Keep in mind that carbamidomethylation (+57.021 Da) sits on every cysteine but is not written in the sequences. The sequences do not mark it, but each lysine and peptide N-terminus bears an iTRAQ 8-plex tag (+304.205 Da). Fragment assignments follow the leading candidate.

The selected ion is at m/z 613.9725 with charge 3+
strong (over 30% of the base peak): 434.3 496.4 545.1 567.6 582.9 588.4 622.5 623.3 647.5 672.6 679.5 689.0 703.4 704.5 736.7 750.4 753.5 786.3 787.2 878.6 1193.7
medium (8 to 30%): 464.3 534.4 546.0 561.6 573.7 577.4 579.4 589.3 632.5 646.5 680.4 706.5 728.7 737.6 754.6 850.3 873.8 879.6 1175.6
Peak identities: 647.5 [b(3)], 704.5 [y(12)^2+], 689.0 [b(10)^2+], 1193.7 [y(10)], 753.5 [b(11)^2+], 706.5 [y(5)], 577.4 [y(4)], 1175.6 [y(10)-H2O], 534.4 [b(2)], 464.3 [y(3)], 632.5 [b(9)^2+]
ID: QTLPSDTSELECR
Match probability: 0.99
Precursor mass error: -1.6 ppm; Share of listed intensity explained: 27%; Backbone bonds with an ion: 7 of 12; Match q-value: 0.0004; Neutral mass: 1838.896 Da; Stretches of unproven order: P4-S8, C12-R13

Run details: Derived from Rattus rattus. Sample details: material: INS-1E insulinoma cells; strain: INS-1E. Peptides were generated by digestion with trypsin. Measured on LTQ Orbitrap Velos (CID). Fragment m/z values are accurate only to about 0.5.